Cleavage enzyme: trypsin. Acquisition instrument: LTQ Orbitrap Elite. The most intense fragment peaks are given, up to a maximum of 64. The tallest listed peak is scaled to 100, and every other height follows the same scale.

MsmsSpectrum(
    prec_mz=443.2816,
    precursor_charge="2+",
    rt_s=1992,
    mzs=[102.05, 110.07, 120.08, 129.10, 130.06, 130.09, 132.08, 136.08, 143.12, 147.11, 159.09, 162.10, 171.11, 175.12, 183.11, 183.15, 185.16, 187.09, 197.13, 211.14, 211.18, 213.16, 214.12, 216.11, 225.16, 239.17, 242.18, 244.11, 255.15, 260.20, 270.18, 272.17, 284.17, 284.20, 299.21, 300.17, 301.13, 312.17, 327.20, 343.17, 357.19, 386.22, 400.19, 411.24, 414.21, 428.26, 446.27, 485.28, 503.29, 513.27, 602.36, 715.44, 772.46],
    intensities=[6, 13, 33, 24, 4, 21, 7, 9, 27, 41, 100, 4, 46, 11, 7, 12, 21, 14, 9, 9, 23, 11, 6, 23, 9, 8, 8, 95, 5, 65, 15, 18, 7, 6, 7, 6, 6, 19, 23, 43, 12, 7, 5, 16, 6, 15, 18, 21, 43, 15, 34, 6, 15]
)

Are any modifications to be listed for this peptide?
No, none.

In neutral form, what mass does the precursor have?
The m/z less the proton mass (1.00728), all multiplied by 2, is 884.549 Da.

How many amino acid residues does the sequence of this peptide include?
8 residues in total.

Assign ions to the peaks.
y1 +K: 147.11
y2 +I: 260.20
y3 +W: 446.27
y4 +G: 503.29
y5 +V: 602.36
y6 +L: 715.44
y7 +G: 772.46
b2 +LG: 171.11
b3 +L: 284.20
y1-H2O: 129.10
y1-NH3: 130.09
y2-H2O: 242.18
y3-H2O: 428.26
y4-H2O: 485.28
a2: 143.12
internal LV-CO: 185.16
internal LV: 213.16
internal GW-CO: 216.11
internal GW: 244.11
internal GLV: 270.18
internal WI-CO: 272.17
internal WI: 300.17
internal GLVG: 327.20
internal VGW: 343.17
internal GWI: 357.19
W immonium: 159.09

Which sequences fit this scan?
LGLVGWIK
Match confidence: very high

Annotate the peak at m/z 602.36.
m/z 602.36 = y5; the last 5 residues (VGWIK), charge 1+.

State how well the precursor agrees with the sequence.
m/z (calc) = 443.2815; error = +0.3 ppm.

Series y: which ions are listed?
y1, y2, y3, y4, y5, y6 and y7.